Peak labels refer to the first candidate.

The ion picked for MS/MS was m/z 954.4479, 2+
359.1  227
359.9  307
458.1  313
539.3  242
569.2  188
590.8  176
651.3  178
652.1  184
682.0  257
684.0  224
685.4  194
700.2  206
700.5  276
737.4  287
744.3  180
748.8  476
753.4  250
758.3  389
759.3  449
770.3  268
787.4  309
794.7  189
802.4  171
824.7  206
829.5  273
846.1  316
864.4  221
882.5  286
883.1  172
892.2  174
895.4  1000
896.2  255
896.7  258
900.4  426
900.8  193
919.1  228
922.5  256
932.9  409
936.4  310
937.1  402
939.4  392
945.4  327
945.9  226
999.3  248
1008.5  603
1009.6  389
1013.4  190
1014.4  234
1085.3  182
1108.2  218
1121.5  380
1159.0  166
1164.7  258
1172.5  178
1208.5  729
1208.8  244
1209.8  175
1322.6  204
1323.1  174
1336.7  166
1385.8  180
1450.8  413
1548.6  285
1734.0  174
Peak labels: 895.4 is y7 | 1208.5 is y10 | 1008.5 is y8 | 759.3 is a7 | 900.4 is b8 | 1450.8 is y12 | 1009.6 is y8 isotope | 1121.5 is y9 | 945.4 is precursor-H2O++ | 458.1 is b4 | 787.4 is b7 | 359.9 is y3 | 882.5 is b8-H2O | 1548.6 is b13 | 700.5 is b6 | 770.3 is b7-NH3 | 896.2 is y7 isotope | 359.1 is b3 | 1013.4 is b9 | 569.2 is b5-H2O | 1385.8 is b12 | 651.3 is y5 | 1734.0 is b15
Proposed sequence: DENVEISLLDEQYNAR (confidence 99%)
Molecular formula: C80H126N22O32
Cleavages seen: 10 of 15
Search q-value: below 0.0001
Organism: Prymnesium parvum

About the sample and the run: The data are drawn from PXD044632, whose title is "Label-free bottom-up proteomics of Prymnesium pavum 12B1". Derived from Prymnesium parvum. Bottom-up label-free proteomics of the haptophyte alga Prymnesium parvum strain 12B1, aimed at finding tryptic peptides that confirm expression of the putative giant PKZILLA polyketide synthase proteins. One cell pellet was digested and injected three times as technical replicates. Experimental condition: strain: 12B1; material: lyophilized cell pellet; extract: tryptic peptides (urea/SDS lysate). The sample was digested using trypsin. Acquisition details: instrument Orbitrap Fusion, fragmentation CID. Fragment tolerance: 0.5 m/z.